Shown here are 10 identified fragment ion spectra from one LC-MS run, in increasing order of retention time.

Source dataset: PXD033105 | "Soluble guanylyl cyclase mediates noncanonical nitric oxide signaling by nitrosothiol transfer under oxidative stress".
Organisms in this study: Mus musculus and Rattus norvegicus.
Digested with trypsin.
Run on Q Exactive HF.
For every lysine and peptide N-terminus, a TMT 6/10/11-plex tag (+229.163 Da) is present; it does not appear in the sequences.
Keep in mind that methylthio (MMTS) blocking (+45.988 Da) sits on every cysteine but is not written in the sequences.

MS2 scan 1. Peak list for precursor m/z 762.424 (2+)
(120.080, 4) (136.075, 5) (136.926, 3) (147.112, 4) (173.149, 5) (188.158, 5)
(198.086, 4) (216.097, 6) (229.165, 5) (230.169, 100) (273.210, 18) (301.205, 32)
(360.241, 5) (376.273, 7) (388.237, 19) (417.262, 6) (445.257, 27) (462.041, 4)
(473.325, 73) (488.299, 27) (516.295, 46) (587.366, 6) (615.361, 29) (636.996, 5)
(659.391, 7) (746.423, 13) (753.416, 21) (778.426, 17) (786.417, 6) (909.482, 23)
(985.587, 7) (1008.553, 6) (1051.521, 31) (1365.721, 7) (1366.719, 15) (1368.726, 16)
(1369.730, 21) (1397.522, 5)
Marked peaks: imm. Y (136.075) | int. SGA-H2O (198.086) | int. SGA (216.097) | whole tag (230.169) | a1 (273.210) | b1 (301.205) | a2 (360.241) | y1 (376.273) | b2 (388.237) | a3 (417.262) | b3 (445.257) | y2 (473.325) | a4 (488.299) | b4 (516.295) | a5 (587.366) | b5 (615.361) | y4 (659.391) | y5 (746.423) | precursor-H2O 2+ (753.416) | b6 (778.426) | y6 (909.482) | y7 (1008.553) | b9 (1051.521)
Matches:
1. ASGAVYSGEPK: confident
Theoretical neutral mass: 1522.8397 Da | Bonds covered: 9 of 10 | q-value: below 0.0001 | Taxon: Rattus norvegicus

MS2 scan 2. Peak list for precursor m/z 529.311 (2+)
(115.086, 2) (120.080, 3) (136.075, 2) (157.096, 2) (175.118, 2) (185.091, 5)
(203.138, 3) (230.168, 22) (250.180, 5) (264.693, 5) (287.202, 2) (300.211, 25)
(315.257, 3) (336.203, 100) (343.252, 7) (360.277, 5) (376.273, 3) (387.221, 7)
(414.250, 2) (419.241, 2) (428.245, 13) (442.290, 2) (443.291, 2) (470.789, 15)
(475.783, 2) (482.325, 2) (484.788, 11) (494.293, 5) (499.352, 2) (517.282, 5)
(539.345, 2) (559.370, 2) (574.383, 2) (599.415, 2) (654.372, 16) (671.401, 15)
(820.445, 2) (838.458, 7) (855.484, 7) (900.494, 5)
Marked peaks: int. PS-CO (157.096) | int. PS (185.091) | y2 (203.138) | whole tag (230.168) | a1 (315.257) | b4 2+ (336.203) | b1 (343.252) | y4 (387.221) | b6-H2O 2+ (419.241) | b6 2+ (428.245) | b7-H2O 2+ (475.783) | b2-NH3 (482.325) | b7 2+ (484.788) | b2 (499.352) | b3-NH3 (539.345) | b4-NH3 (654.372) | b4 (671.401) | b6-NH3 (838.458) | b6 (855.484)
Matches:
1. LRGDPSIA: confident
Theoretical neutral mass: 1056.6130 Da | Bonds covered: 5 of 7 | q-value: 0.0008 | Taxon: Rattus norvegicus

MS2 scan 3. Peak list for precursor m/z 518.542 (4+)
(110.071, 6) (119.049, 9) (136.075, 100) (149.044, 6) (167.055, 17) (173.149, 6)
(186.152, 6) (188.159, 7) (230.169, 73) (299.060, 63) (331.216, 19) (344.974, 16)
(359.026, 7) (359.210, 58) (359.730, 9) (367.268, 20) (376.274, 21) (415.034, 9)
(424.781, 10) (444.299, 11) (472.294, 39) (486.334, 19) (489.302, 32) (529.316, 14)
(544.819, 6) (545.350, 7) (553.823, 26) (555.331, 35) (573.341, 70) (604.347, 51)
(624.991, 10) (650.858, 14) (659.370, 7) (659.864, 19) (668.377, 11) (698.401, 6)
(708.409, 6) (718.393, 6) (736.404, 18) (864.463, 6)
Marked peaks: imm. Y (136.075) | whole tag (230.169) | a1 (331.216) | b1 (359.210) | y2 2+ (367.268) | y1 (376.274) | y3 2+ (424.781) | a2 (444.299) | b2 (472.294) | y4 2+ (489.302) | y5-H2O 2+ (544.819) | a3 (545.350) | y5 2+ (553.823) | b3-H2O (555.331) | b3 (573.341) | y6 2+ (604.347) | y7-H2O 2+ (659.370) | y7-NH3 2+ (659.864) | y7 2+ (668.377) | a4 (708.409) | b4-H2O (718.393) | b4 (736.404) | b5 (864.463)
Matches:
1. ELTYQTEEDKK: confident
Theoretical neutral mass: 2070.1453 Da | Bonds covered: 10 of 10 | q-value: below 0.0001

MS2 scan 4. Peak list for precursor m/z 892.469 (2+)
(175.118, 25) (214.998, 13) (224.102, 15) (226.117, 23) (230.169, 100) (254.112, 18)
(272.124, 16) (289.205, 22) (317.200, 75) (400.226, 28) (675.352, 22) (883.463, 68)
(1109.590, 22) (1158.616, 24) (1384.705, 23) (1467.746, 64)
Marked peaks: y1 (175.118) | int. PQ (226.117) | whole tag (230.169) | int. PSS-H2O (254.112) | int. PSS (272.124) | a1 (289.205) | b1 (317.200) | y3 (400.226) | b5 (675.352) | precursor-H2O 2+ (883.463) | y10 (1109.590) | b10 (1158.616) | b12 (1384.705) | y14 (1467.746)
Matches:
1. SPSSSPSSIVPEPQR: probable
Theoretical neutral mass: 1782.9315 Da | Bonds covered: 5 of 14 | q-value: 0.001 | Taxon: Rattus norvegicus

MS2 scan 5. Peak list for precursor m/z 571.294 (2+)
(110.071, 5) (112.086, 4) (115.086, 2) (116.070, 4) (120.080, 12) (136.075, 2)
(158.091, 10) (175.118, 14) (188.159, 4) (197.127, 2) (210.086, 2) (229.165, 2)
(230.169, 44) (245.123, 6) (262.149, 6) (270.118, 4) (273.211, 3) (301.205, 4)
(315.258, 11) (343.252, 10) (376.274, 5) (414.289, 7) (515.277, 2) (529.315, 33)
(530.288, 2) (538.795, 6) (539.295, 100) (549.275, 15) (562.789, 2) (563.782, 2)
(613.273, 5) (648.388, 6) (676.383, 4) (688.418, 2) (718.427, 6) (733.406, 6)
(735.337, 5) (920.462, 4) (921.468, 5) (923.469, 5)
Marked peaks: imm. R-NH3 (112.086) | imm. F (120.080) | y1-NH3 (158.091) | y1 (175.118) | whole tag (230.169) | y2-NH3 (245.123) | y2 (262.149) | a1 (315.258) | b1 (343.252) | b2 (414.289) | b3 (529.315) | precursor-CH4SO 2+ (539.295) | y5-CH4SO (549.275) | y5 (613.273) | a4 (648.388) | b4 (676.383) | b5 (733.406) | y7-CH4SO (735.337)
Matches:
1. IADFGM[+15.9949]SR: confident
Theoretical neutral mass: 1140.5800 Da | Bonds covered: 7 of 7 | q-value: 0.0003

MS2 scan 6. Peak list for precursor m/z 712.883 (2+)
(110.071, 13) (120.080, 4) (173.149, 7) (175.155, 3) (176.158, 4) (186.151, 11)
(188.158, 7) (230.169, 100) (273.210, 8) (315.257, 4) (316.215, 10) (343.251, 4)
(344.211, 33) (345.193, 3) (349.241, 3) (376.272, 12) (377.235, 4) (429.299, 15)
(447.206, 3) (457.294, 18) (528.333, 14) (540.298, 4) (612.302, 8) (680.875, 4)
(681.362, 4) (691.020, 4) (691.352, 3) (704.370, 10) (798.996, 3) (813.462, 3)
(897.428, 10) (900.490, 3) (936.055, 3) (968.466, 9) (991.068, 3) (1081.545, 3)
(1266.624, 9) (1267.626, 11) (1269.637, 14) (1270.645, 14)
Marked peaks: whole tag (230.169) | a1 (316.215) | b1 (344.211) | y1 (376.272) | a2 (429.299) | b2 (457.294) | b3 (528.333) | y3 (612.302) | precursor-NH3 2+ (704.370) | b6 (813.462) | y6 (897.428) | b7 (900.490) | y7 (968.466) | y8 (1081.545)
Matches:
1. NLAGEVSCK: confident
Theoretical neutral mass: 1423.7569 Da | Bonds covered: 6 of 8 | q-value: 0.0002

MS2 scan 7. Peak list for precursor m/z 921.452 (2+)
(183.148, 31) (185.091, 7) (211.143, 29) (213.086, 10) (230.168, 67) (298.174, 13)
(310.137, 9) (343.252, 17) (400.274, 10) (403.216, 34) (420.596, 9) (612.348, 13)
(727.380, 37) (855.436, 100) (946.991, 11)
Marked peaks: int. PL-CO (183.148) | int. SP (185.091) | int. PL (211.143) | int. PD (213.086) | whole tag (230.168) | int. SPL (298.174) | int. PPD (310.137) | b1 (343.252) | b2 (400.274) | y4 (403.216) | b4 (612.348) | b5 (727.380) | b6 (855.436)
Matches:
1. LGPDDQPPDTSSPLSS: probable
Theoretical neutral mass: 1840.8893 Da | Bonds covered: 6 of 15 | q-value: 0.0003 | Taxon: Rattus norvegicus

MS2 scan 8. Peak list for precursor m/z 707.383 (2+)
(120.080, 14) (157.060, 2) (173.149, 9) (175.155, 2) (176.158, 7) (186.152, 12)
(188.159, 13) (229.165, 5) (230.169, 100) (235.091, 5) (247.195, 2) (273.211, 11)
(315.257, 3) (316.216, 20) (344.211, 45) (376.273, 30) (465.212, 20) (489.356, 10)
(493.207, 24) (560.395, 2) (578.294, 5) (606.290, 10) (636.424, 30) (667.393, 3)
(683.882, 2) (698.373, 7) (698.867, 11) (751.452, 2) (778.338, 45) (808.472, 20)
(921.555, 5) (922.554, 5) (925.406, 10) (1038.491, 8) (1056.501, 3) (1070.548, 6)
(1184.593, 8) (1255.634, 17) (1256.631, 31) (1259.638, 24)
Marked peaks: imm. F (120.080) | whole tag (230.169) | a1 (316.216) | b1 (344.211) | y1 (376.273) | a2 (465.212) | y2 (489.356) | b2 (493.207) | a3 (578.294) | b3 (606.290) | y3 (636.424) | precursor-H2O 2+ (698.373) | precursor-NH3 2+ (698.867) | y4 (751.452) | b5 (778.338) | y5 (808.472) | y6 (921.555) | y6 isotope (922.554) | b6 (925.406) | b7 (1038.491) | y7 (1070.548)
Matches:
1. NCIGDFLK: confident
Theoretical neutral mass: 1412.7562 Da | Bonds covered: 7 of 7 | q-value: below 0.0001

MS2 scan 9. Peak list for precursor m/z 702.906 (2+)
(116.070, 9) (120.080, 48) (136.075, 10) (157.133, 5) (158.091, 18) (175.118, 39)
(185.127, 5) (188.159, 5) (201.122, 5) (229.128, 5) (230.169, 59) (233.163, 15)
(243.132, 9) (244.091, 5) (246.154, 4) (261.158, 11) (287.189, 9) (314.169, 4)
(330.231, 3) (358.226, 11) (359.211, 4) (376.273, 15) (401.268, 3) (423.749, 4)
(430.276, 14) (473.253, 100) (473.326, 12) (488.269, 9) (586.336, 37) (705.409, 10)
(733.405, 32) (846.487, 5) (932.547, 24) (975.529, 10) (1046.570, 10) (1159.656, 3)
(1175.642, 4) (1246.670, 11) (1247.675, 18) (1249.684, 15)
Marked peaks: imm. F (120.080) | int. AL-CO (157.133) | y1-NH3 (158.091) | y1 (175.118) | int. AL (185.127) | y2-NH3 (229.128) | whole tag (230.169) | int. IF-CO (233.163) | int. LE (243.132) | y2 (246.154) | int. IF (261.158) | b1 (287.189) | int. LEA (314.169) | a2 (330.231) | b2 (358.226) | y4 (430.276) | b3 (473.253) | b4 (586.336) | a5 (705.409) | b5 (733.405) | b6 (846.487) | y8 (932.547) | b7 (975.529) | b8 (1046.570) | b9 (1159.656)
Matches:
1. GADIFLEALAR: confident
Theoretical neutral mass: 1403.7976 Da | Bonds covered: 10 of 10 | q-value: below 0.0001 | Taxon: Rattus norvegicus

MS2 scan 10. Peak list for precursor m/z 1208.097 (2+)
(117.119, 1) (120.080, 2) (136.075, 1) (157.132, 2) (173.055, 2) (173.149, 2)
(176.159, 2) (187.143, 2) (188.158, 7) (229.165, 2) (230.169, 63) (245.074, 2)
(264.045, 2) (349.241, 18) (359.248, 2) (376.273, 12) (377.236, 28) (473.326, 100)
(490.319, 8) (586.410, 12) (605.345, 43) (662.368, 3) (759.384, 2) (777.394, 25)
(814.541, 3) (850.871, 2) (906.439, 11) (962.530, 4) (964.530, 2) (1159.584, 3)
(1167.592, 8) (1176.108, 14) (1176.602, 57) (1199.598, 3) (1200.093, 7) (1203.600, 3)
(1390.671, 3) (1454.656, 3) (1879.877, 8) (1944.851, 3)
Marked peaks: imm. F (120.080) | int. DG (173.055) | whole tag (230.169) | int. DE (245.074) | int. CN (264.045) | a1 (349.241) | y1-NH3 (359.248) | y1 (376.273) | b1 (377.236) | y2 (473.326) | b2 (490.319) | y3 (586.410) | b3 (605.345) | b4 (662.368) | b5-H2O (759.384) | b5 (777.394) | b6 (906.439) | y6 (962.530) | b9-CH4SO (1203.600)
Matches:
1. FLDGDEM[+15.9949]TLADCNLLPK: confident
Theoretical neutral mass: 2414.1937 Da | Bonds covered: 10 of 16 | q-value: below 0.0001